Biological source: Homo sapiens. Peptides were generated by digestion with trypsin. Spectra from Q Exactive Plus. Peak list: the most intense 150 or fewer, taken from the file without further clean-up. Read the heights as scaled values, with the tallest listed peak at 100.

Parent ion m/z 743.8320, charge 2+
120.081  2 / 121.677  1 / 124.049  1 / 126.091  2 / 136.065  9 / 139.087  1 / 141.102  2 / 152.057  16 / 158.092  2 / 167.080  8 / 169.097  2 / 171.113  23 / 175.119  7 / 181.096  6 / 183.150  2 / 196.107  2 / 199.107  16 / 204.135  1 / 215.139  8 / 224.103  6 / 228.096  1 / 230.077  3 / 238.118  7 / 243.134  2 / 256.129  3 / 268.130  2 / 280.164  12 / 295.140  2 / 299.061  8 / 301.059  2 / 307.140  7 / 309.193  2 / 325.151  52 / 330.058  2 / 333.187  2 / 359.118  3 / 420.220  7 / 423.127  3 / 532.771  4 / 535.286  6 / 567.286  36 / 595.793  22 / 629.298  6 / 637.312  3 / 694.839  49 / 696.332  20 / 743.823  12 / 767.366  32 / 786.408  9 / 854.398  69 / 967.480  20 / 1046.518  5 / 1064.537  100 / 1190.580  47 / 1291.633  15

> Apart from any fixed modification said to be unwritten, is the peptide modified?
Yes, it carries phosphorylation on S4.

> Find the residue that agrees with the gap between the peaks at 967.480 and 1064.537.
Subtraction gives 97.057, which matches the residue mass of proline (P) (97.053).

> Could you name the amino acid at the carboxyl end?
Arginine, symbol R.

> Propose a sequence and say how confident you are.
PTGS[Phospho]PLSAEFSGTR [99%]

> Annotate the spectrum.
175.119 is y1 +R, 333.187 is y3 +GT, 420.220 is y4 +S, 567.286 is y5 +F, 696.332 is y6 +E, 767.366 is y7 +A, 854.398 is y8 +S, 967.480 is y9 +L, 1064.537 is y10 +P, 532.771 is y10²⁺, 199.107 is b2 +PT, 256.129 is b3 +G, 423.127 is b4 +S[Phospho], 158.092 is y1-NH3, 1046.518 is y10-H2O, 1190.580 is y12-H3PO4, 595.793 is y12-H3PO4²⁺, 1291.633 is y13-H3PO4, 181.096 is b2-H2O, 238.118 is b3-H2O, 325.151 is b4-H3PO4, 535.286 is b6-H3PO4, 171.113 is a2, 694.839 is parent-H3PO4²⁺, 120.081 is imm F